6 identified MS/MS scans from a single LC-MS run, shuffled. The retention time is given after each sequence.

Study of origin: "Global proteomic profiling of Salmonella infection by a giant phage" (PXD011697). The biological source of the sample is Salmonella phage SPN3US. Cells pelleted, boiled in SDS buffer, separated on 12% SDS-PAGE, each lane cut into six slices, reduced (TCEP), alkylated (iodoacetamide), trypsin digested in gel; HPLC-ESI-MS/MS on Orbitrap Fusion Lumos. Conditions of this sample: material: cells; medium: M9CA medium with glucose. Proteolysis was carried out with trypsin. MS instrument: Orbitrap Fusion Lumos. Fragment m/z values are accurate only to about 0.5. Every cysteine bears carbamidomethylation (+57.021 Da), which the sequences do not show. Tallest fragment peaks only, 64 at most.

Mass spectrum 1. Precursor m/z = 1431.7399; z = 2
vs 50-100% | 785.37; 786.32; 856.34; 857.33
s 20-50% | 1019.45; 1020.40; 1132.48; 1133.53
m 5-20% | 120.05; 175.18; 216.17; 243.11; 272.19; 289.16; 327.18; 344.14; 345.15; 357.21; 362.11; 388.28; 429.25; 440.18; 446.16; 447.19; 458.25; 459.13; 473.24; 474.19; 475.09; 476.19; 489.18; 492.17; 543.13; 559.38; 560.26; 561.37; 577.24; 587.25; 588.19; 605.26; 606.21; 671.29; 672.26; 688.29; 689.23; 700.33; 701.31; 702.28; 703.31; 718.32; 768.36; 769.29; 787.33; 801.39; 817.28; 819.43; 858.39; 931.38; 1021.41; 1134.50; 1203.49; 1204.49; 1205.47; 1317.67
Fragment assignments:
175.18	y1 +R
289.16	y2 +N
388.28	y3 +V
489.18	y4 +T
560.26	y5 +A
688.29	y6 +Q
785.37	y7 +P
856.34	y8 +A
1019.45	y9 +Y
1132.48	y10 +L
1203.49	y11 +A
243.11	b2 +IE
357.21	b3 +N
458.25	b4 +T
605.26	b5 +F
718.32	b6 +L
819.43	b7 +T
272.19	y2-NH3
543.13	y5-NH3
671.29	y6-NH3
768.36	y7-NH3
440.18	b4-H2O
587.25	b5-H2O
700.33	b6-H2O
801.39	b7-H2O
931.38	b8-NH3
577.24	a5
120.05	immonium F
561.37	y5 M+1
857.33	y8 M+1
Peptide candidates: {"IENTFLTEEQVNQLALYAPQATVNR": 0.95}
Recorded at 86.4 min

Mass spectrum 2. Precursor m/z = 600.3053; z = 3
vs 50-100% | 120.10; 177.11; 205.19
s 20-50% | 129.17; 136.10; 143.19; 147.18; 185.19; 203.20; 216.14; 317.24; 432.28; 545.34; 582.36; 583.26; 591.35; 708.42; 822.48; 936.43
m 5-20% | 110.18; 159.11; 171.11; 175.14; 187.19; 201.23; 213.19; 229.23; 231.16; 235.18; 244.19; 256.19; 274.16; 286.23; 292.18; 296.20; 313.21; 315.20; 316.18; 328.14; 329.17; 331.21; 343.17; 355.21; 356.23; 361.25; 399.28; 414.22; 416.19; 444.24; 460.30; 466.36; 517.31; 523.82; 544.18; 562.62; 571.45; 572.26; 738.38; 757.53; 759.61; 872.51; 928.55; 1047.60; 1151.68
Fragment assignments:
147.18	y1 +K
317.24	y3 +GL
159.11	y3++
432.28	y4 +D
545.34	y5 +L
708.42	y6 +Y
822.48	y7 +N
936.43	y8 +N
1151.68	y10 +SQ
205.19	b2 +GF
292.18	b3 +S
129.17	y1-H2O
414.22	y4-H2O
187.19	b2-H2O
274.16	b3-H2O
361.25	b4-H2O
517.31	b6-H2O
177.11	a2
120.10	immonium F
136.10	immonium Y
Peptide candidates: {"GFSSVGLSQNNYLDGLK": 0.99}
Recorded at 78.9 min

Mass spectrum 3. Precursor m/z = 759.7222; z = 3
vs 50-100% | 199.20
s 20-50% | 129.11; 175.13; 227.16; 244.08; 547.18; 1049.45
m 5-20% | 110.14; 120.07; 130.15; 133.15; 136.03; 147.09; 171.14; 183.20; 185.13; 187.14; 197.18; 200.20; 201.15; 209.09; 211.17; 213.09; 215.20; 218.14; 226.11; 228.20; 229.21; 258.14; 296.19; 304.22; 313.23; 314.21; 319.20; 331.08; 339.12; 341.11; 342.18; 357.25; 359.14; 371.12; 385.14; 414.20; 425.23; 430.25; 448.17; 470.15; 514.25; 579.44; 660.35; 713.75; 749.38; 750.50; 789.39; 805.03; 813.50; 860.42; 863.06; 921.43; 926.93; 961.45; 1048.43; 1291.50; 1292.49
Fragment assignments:
175.13	y1 +R
304.22	y2 +E
331.08	y5++ +IDE
789.39	y6 +Q
579.44	y9++ +RPD
713.75	y12++ +GVL
749.38	y13++ +A
813.50	y14++ +Q
863.06	y15++ +V
926.93	y16++ +Q
296.19	b3 +[-17.0265]-QLA
425.23	b4 +E
197.18	a2
Peptide candidates: {"[-17.0265]-QLAEQVQAGVLRPDQIDEER": 0.99}
Recorded at 71.0 min

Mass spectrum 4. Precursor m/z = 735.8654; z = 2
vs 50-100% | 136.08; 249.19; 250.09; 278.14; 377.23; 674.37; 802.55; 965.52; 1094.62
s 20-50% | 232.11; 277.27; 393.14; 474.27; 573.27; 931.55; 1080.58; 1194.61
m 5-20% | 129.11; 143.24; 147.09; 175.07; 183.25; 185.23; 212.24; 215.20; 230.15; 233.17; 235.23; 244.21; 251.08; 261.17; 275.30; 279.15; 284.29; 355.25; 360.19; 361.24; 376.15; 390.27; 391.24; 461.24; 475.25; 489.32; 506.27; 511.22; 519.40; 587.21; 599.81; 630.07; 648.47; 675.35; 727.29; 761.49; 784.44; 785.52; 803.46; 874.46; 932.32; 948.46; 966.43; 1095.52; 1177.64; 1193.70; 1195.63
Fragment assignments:
175.07	y1 +R
232.11	y2 +G
361.24	y3 +E
474.27	y4 +L
573.27	y5 +V
674.37	y6 +T
802.55	y7 +Q
965.52	y8 +Y
1080.58	y9 +D
1194.61	y10 +N
277.27	b2 +LY
391.24	b3 +N
506.27	b4 +D
215.20	y2-NH3
784.44	y7-H2O
785.52	y7-NH3
948.46	y8-NH3
1177.64	y10-NH3
489.32	b4-NH3
249.19	a2
136.08	immonium Y
475.25	y4 M+1
675.35	y6 M+1
803.46	y7 M+1
966.43	y8 M+1
1195.63	y10 M+1
Peptide candidates: {"LYNDYQTVLEGR": 0.99}
Recorded at 65.4 min

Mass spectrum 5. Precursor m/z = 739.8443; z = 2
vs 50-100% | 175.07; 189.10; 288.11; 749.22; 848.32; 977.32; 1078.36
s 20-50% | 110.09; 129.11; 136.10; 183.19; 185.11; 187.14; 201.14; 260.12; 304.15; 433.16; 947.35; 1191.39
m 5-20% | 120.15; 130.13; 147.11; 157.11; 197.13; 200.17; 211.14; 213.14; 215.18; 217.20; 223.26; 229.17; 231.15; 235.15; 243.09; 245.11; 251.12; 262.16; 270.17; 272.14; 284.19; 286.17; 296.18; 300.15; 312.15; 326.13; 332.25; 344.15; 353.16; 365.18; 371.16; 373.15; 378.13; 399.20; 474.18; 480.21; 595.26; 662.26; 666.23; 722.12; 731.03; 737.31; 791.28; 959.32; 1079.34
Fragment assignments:
175.07	y1 +R
304.15	y2 +E
433.16	y3 +E
662.26	y5 +ND
749.22	y6 +S
848.32	y7 +V
977.32	y8 +E
1078.36	y9 +T
1191.39	y10 +L
189.10	b2 +MG
288.11	b3 +V
157.11	y1-H2O
959.32	y8-H2O
270.17	b3-H2O
260.12	a3
373.15	a4
474.18	a5
731.03	prec-H2O++
1079.34	y9 M+1
Peptide candidates: {"MGVLTEVSNDEER": 0.99}
Recorded at 47.8 min

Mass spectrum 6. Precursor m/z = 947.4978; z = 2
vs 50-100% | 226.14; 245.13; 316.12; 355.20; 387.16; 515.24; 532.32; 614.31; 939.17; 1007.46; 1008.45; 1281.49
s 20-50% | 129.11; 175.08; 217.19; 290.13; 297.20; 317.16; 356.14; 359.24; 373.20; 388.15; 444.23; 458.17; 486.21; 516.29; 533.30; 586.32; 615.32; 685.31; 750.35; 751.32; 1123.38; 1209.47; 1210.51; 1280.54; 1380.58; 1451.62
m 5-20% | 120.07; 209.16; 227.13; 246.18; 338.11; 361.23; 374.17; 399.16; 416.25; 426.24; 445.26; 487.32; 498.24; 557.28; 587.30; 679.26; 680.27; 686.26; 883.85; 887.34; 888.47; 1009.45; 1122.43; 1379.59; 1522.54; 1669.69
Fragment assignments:
175.08	y1 +R
532.32	y4 +PFL
679.26	y5 +F
750.35	y6 +A
1007.46	y9 +GAE
1122.43	y10 +D
1209.47	y11 +S
1280.54	y12 +A
1379.59	y13 +V
883.85	y17++
226.14	b2 +KP
373.20	b3 +F
444.23	b4 +A
515.24	b5 +A
614.31	b6 +V
685.31	b7 +A
887.34	b9 +SD
209.16	b2-NH3
355.20	b3-H2O
426.24	b4-H2O
498.24	b5-NH3
416.25	a4
586.32	a6
120.07	immonium F
445.26	b4 M+1
615.32	b6 M+1
Peptide candidates: {"KPFAAVASDGAEAFPFLR": 0.99}
Recorded at 74.0 min